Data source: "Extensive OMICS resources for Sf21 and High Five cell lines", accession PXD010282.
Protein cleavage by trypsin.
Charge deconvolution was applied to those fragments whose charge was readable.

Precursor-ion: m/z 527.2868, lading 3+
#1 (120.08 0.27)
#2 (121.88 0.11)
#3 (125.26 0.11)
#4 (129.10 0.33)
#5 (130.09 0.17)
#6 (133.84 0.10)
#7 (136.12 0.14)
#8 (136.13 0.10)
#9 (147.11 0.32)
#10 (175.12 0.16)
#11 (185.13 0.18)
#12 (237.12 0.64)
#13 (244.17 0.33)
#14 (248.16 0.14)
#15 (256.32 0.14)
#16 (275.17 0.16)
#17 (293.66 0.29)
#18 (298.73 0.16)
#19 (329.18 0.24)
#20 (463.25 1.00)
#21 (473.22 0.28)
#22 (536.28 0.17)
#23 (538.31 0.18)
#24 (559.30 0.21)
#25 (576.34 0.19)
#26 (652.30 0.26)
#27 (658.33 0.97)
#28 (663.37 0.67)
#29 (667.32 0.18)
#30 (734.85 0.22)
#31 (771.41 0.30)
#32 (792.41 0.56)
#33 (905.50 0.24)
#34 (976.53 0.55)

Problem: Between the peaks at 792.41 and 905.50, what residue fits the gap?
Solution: The distance between the peaks is 113.09, which fits the residue mass of leucine or isoleucine (L/I), 113.08.

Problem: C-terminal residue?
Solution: That is lysine (K).

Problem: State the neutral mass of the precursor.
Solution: That works out to 1578.839 Da: (m/z − 1.00728) × 3.

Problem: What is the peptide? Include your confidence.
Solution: QGAPHIALESISTQK [99%]

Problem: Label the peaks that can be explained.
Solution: {"463.25": "y4", "658.33": "b7-17", "663.37": "y6", "237.12": "b5-18(2+)", "792.41": "y7", "976.53": "y9", "129.10": "y1-18", "147.11": "y1", "771.41": "b8-17", "293.66": "b6-18(2+)", "473.22": "b5-18", "905.50": "y8", "329.18": "b7-18(2+)", "559.30": "b11(2+)", "576.34": "y5", "185.13": "int IA", "130.09": "y1-17", "275.17": "y2"}

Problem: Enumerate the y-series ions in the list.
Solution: y1, y2, y4, y5, y6, y7, y8 and y9.